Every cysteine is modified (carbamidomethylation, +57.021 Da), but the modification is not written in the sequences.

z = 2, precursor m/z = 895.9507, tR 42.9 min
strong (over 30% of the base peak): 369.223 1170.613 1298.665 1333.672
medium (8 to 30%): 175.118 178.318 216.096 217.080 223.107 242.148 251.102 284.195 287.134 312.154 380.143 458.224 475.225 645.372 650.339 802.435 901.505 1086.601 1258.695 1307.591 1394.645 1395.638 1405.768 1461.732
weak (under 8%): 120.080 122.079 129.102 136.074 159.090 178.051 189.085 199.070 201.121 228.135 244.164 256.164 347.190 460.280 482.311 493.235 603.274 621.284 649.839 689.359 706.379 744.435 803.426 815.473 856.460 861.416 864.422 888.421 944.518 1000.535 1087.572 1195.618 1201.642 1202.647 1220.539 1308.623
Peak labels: 175.12: y_1, 369.22: y_3, 482.31: y_4, 645.37: y_5, 744.44: y_6, 815.47: y_7, 944.52: y_8, 1170.61: y_10, 1333.67: y_11, 1461.73: y_12, 217.08: b_2, 458.22: b_4, 621.28: b_5, 199.07: b_2-H2O, 312.15: b_3-H2O, 603.27: b_5-H2O, 189.09: a_2, 136.07: Imm-Y
Suggested sequence: DTLQYPEEAVYLPPR
Probability correct: 0.99
Other candidates: none close
Modifications: none
Molecular formula: C82H123N19O26
Precursor error: -1.0 ppm
Matched intensity: 39%
Bonds covered: 11 of 14
Observed mass: 1789.887 Da
Order not shown by the fragments: D1-T2, P6-E7

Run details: The protease used was trypsin. Which instrument and fragmentation? LTQ Orbitrap Elite and HCD.